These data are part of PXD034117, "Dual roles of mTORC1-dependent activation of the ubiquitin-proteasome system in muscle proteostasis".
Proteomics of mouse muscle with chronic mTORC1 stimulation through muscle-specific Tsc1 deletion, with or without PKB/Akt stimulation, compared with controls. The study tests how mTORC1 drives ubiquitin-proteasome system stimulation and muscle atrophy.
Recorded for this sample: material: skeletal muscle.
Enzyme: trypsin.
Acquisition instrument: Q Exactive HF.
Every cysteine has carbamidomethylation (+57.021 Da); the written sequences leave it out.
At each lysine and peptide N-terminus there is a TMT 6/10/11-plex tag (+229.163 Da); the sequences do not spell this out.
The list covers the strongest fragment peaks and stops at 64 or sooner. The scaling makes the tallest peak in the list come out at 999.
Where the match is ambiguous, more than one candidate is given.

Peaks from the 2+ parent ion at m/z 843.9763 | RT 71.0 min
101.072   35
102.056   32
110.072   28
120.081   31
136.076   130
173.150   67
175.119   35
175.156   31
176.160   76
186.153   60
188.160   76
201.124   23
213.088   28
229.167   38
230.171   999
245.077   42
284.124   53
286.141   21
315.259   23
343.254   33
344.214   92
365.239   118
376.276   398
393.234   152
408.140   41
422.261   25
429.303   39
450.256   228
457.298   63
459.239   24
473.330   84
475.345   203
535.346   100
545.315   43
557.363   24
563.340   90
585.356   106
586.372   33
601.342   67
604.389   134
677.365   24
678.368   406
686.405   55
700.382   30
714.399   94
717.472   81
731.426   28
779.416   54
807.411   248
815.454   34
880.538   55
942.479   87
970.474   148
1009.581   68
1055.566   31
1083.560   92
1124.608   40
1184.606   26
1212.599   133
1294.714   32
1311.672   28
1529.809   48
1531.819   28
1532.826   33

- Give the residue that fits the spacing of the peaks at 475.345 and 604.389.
  A gap of 129.044 fits glutamate (E), residue mass 129.043.

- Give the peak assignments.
  230.171 = intact tag, 678.368 = b4, 376.276 = y1, 807.411 = b5, 450.256 = b2, 475.345 = y2, 393.234 = b1, 970.474 = b6, 604.389 = y3, 1212.599 = b8, 136.076 = immonium Y, 365.239 = a1, 535.346 = a3, 1083.560 = b7, 563.340 = b3, 942.479 = a6, 717.472 = y4, 1009.581 = y6, 880.538 = y5, 779.416 = a5, 245.077 = int DE, 408.140 = int DEY, 1124.608 = y7, 586.372 = y3-H2O, 1294.714 = y9, 102.056 = immonium E, 1055.566 = a7, 1311.672 = b9, 1184.606 = a8, 422.261 = a2, 286.141 = int GID

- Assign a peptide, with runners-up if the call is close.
  1. YGIDEYLEVK, probability 99%

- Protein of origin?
  Succinate-semialdehyde dehydrogenase, mitochondrial (Aldh5a1, Q8BWF0), residues 507 to 516.

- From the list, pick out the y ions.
  y1, y2, y3, y4, y5, y6, y7 and y9.

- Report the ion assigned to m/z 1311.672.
  That peak, m/z 1311.672, is b9: the first 9 residues (YGIDEYLEV), charge 1+.